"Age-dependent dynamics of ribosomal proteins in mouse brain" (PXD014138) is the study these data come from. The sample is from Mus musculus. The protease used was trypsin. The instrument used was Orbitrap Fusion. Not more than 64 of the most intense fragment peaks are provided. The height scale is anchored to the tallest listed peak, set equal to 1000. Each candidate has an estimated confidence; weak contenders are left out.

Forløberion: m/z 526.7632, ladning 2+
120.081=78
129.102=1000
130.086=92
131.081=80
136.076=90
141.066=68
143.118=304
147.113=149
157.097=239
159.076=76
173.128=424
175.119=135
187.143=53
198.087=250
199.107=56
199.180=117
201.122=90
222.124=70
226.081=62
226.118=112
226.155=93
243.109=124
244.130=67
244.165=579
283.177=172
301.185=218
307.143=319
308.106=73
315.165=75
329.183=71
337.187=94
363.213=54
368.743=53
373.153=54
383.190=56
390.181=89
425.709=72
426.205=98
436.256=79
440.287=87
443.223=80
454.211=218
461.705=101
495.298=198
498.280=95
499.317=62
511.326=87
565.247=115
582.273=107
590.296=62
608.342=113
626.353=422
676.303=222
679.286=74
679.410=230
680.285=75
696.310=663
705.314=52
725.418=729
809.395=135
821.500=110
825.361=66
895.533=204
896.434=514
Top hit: GVSINQFC(cam)K
Match confidence: 99%
Mods: carbamidomethylation on C8; Chemical formula: C45H73N13O14S; Precursor error: -0.2 ppm; Cleavages seen: 7 of 8; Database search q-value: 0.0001; Source protein: Large ribosomal subunit protein uL11m (Mrpl11, Q9CQF0); Precursor neutral mass: 1051.512 Da; Order not shown by the fragments: G1-V2
Peak labels:
120.081  F immonium
129.102  a2
130.086  y1-NH3
147.113  y1
157.097  b2
226.118  b3-H2O
244.130  b3
307.143  y2
315.165  internal-SIN
443.223  internal-SINQ
454.211  y3
565.247  y4-NH3
582.273  y4
679.286  y5-NH3
696.310  y5
809.395  y6
896.434  y7